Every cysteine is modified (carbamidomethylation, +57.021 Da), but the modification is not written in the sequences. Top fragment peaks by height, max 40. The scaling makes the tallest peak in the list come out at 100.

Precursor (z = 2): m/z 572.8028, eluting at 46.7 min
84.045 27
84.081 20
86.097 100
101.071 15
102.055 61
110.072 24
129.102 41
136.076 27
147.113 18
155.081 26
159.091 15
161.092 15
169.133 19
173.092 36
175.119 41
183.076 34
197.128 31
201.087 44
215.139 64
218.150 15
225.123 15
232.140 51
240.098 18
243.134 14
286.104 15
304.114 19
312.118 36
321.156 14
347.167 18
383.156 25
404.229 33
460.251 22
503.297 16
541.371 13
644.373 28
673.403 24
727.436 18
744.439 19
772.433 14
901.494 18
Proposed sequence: EAEAAVAVWAK
Chance of being right: 0.99
Modified residues: none
Precursor error: -1.2 ppm
Explained intensity: 42%
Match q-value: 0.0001
From protein: Dipeptidyl-peptidase (MXAN_2498, Q1D9F6)
Residues whose order the peaks leave open: E1-A2, E3-A4, V6-A7
Fragment ions:
* 147.113 = y1
* 218.150 = y2
* 404.229 = y3
* 503.297 = y4
* 673.403 = y6
* 744.439 = y7
* 201.087 = b2
* 129.102 = y1-H2O
* 183.076 = b2-H2O
* 312.118 = b3-H2O
* 383.156 = b4-H2O
* 102.055 = a1
* 173.092 = a2
* 84.045 = imm(E-H2O)
* 84.081 = imm(K-NH3)
* 159.091 = imm(W)

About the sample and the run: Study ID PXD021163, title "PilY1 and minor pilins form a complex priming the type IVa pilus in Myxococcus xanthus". The sample analysed here came from Myxococcus xanthus DK 1622. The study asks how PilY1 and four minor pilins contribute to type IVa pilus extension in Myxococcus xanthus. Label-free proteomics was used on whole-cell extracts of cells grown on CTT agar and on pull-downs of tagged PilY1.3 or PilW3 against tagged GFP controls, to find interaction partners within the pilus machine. The enzyme used for digestion was trypsin. Instrument used: Q Exactive.